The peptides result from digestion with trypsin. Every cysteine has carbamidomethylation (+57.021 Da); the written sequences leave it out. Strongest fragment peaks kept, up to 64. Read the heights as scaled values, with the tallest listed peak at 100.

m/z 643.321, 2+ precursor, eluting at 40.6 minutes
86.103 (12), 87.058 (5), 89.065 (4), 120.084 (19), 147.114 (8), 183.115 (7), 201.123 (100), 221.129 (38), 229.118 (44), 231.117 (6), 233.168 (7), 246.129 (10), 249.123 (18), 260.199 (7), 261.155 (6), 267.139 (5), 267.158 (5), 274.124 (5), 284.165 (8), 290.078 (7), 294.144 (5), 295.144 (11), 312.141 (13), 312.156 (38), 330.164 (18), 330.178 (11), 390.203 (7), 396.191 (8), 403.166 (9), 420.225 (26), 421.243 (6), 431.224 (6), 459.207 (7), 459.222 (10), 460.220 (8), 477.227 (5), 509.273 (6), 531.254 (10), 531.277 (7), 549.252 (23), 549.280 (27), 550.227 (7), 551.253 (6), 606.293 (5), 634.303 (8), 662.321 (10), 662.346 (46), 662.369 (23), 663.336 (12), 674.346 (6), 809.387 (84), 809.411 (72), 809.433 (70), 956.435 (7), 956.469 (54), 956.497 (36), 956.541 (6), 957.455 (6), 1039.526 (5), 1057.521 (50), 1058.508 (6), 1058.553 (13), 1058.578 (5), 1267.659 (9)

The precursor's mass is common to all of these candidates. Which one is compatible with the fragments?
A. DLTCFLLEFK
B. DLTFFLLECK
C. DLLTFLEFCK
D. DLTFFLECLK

D
Match counts for b and y ions: 5 for A, 9 for B, 3 for C and 11 for D.

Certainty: firm
Fragment assignments: 120.084 imm. F | 147.114 y1 | 201.123 a2 | 221.129 int. TF-CO | 229.118 b2 | 249.123 int. TF | 260.199 y2 | 290.078 int. EC | 295.144 int. FF | 312.156 b3-H2O | 330.164 b3 | 390.203 int. FLE | 396.191 int. TFF | 403.166 int. LEC | 420.225 y3 | 459.222 b4-H2O | 477.227 b4 | 509.273 int. LTFF | 531.254 y4-H2O | 549.280 y4 | 606.293 b5-H2O | 662.346 y5 | 809.433 y6 | 956.497 y7 | 1039.526 y8-H2O | 1057.521 y8